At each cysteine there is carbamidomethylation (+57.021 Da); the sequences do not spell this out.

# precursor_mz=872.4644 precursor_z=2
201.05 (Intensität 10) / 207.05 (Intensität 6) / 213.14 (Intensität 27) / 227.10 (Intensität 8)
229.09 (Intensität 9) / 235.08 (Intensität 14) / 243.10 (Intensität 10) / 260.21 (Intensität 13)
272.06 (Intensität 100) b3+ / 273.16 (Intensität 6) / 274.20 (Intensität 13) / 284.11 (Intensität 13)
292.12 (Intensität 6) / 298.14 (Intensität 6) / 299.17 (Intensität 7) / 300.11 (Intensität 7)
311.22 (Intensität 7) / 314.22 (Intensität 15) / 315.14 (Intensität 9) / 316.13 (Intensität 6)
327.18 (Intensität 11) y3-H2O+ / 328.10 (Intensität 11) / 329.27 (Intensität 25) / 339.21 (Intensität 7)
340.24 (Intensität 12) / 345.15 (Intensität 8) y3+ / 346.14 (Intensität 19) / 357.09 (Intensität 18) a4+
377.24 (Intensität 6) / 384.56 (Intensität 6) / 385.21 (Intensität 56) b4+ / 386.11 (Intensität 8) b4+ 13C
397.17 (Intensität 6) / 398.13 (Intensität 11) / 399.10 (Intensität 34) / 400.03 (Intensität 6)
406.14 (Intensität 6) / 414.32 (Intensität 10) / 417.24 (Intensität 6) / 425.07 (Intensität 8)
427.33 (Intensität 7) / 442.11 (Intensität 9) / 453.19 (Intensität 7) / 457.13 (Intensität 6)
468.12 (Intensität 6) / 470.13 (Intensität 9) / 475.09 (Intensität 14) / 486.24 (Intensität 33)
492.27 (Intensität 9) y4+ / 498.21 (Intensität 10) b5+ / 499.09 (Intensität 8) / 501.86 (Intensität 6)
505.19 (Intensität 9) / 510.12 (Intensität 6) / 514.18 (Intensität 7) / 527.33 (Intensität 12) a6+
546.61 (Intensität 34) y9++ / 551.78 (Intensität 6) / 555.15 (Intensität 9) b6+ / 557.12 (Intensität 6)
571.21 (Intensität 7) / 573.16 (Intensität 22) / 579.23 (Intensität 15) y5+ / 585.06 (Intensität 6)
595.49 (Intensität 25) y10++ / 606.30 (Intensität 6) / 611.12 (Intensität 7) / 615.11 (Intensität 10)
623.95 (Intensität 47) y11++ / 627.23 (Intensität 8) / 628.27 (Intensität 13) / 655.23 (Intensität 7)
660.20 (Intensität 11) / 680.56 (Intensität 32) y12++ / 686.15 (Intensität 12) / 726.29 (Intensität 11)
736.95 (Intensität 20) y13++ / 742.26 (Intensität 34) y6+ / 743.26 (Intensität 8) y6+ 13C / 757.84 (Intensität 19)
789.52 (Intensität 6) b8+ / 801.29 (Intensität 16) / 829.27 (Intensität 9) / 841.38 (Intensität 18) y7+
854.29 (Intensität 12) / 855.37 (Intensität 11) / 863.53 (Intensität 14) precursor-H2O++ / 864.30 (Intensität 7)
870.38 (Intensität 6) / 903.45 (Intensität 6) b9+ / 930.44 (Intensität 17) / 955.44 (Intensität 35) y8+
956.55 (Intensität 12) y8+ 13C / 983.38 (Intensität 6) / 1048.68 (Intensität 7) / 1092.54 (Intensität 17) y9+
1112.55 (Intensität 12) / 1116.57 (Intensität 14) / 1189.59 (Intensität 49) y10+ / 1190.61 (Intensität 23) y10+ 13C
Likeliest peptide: AAELIGPHNVYSFGIR
Est. probability: 99%
Mods: none | Precursor mass error: +2.2 ppm | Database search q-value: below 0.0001 | Observed mass: 1742.914 Da | Stretches of unproven order: A1-E3, G14-R16

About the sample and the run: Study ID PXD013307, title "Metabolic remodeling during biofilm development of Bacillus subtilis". Species sampled: Bacillus subtilis subsp. subtilis NCIB 3610 = ATCC 6051 = DSM 10. Sample conditions: strain: NCIB 3610; material: pellicle biofilm cells; time: 32 h. Digestion enzyme: trypsin. The fragmentation method was HCD. Expect fragment mass errors of up to 0.5 m/z.